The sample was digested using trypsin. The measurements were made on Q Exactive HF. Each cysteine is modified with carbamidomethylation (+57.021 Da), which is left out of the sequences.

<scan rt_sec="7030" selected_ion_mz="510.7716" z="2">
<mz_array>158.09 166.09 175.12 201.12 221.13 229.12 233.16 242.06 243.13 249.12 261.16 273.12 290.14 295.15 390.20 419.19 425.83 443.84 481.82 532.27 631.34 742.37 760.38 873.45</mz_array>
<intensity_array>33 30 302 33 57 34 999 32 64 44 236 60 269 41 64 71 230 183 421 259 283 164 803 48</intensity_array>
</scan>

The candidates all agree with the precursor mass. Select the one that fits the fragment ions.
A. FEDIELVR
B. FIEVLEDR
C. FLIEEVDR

FIEVLEDR, option B. The counts of b and y ions that match are 2 for A, 8 for B and 5 for C.

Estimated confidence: very high
Fragment annotation: y1-NH3+ = 158.09 | y1+ = 175.12 | int. EV-CO = 201.12 | int. EV = 229.12 | a2+ = 233.16 | int. IE = 243.13 | b2+ = 261.16 | y2-NH3+ = 273.12 | y2+ = 290.14 | b3+ = 390.20 | y3+ = 419.19 | y4+ = 532.27 | y5+ = 631.34 | y6-H2O+ = 742.37 | y6+ = 760.38